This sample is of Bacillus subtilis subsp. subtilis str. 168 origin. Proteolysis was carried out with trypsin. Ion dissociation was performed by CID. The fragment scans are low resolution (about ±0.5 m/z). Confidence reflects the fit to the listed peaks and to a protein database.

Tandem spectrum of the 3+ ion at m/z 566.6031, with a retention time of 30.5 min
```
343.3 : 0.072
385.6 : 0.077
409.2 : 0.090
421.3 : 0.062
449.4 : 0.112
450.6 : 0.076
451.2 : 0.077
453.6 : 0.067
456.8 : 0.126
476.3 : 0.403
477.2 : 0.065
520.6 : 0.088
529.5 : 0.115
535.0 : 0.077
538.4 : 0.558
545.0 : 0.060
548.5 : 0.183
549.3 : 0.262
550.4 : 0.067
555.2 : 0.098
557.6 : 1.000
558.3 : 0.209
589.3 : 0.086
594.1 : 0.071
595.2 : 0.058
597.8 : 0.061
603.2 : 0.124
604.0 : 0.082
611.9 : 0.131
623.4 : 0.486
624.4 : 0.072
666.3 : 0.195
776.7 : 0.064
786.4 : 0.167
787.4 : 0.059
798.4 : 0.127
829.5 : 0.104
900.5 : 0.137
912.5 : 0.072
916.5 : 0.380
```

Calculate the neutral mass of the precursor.
1696.787 Da, where the mass equals 3 times (m/z − 1.00728).

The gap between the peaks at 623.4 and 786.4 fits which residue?
With a residue mass of 163.1, tyrosine (Y) matches the gap of 163.0.

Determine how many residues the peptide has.
The peptide has 16 residues.

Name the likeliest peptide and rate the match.
AQSHSSSINYFGSANK
Conf.: 0.99

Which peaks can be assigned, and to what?
m/z 476.3: y5
m/z 623.4: y6
m/z 786.4: y7
m/z 900.5: y8
m/z 343.3: b7++
m/z 798.4: b8
m/z 912.5: b9
m/z 456.8: b9++
m/z 538.4: b10++
m/z 611.9: b11++
m/z 529.5: b10-H2O++
m/z 477.2: y5 M+1
m/z 624.4: y6 M+1
m/z 787.4: y7 M+1

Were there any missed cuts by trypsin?
Zero missed sites.